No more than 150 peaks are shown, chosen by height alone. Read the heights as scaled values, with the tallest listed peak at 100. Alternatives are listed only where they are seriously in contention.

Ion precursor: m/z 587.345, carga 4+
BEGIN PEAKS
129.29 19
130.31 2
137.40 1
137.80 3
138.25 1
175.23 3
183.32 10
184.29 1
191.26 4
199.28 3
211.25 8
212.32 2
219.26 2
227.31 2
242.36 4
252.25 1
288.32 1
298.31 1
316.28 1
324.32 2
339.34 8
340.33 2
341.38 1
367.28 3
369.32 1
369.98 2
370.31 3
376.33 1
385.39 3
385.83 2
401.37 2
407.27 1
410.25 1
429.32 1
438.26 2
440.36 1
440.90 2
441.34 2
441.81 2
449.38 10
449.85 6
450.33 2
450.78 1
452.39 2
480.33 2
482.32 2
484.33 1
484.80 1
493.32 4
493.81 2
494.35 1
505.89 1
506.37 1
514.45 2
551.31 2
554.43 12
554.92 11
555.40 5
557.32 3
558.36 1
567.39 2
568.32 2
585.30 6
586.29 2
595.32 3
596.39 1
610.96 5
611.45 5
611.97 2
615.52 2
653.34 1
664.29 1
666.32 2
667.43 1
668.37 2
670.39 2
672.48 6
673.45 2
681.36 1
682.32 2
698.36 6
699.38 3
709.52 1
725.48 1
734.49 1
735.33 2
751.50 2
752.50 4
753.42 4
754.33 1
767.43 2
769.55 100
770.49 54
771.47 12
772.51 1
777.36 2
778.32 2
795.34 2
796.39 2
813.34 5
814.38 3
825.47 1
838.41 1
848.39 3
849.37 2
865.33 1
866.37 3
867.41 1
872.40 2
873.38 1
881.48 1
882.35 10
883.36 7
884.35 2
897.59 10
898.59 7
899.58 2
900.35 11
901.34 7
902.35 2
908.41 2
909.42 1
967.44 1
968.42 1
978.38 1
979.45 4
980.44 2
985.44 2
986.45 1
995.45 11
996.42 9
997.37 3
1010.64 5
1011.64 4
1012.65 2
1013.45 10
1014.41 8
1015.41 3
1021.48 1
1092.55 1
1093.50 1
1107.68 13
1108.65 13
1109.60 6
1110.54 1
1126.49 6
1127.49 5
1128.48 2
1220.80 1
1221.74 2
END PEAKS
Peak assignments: 175.23 (y1 +R) | 401.37 (y3 +LL) | 672.48 (y6 +GTL) | 769.55 (y7 +P) | 897.59 (y8 +K) | 449.38 (y8^2) | 1010.64 (y9 +L) | 1107.68 (y10 +P) | 554.43 (y10^2) | 610.96 (y11^2 +L) | 585.30 (b5) | 698.36 (b6 +I) | 813.34 (b7 +D) | 900.35 (b8 +S) | 1013.45 (b9 +I) | 1126.49 (b10 +I) | 752.50 (y7-17) | 795.34 (b7-18) | 882.35 (b8-18) | 995.45 (b9-18) | 586.29 (b5 isotope) | 673.45 (y6 isotope) | 699.38 (b6 isotope) | 770.49 (y7 isotope) | 814.38 (b7 isotope) | 898.59 (y8 isotope) | 901.34 (b8 isotope) | 1011.64 (y9 isotope) | 1014.41 (b9 isotope) | 1127.49 (b10 isotope)
Leading candidate: FADNHIDSIILPLKPGTLLLR
ID confidence: very strong
Alternatives: none found
Mods: none
Monoisotopic mass: 2345.3471 Da
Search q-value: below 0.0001
Protein match: Glycine amidinotransferase (Tery_3130, Q10ZR4)

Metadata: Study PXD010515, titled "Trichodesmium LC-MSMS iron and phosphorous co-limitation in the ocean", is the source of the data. Sample species: Trichodesmium erythraeum IMS101. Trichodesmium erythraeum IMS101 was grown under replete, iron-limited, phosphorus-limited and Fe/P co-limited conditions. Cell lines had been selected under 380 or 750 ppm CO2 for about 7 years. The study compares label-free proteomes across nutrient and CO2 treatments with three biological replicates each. The sample: strain: IMS101. The digestion used trypsin. The instrument was Orbitrap Fusion. Fragment masses are of low resolution, good to about 0.5 m/z.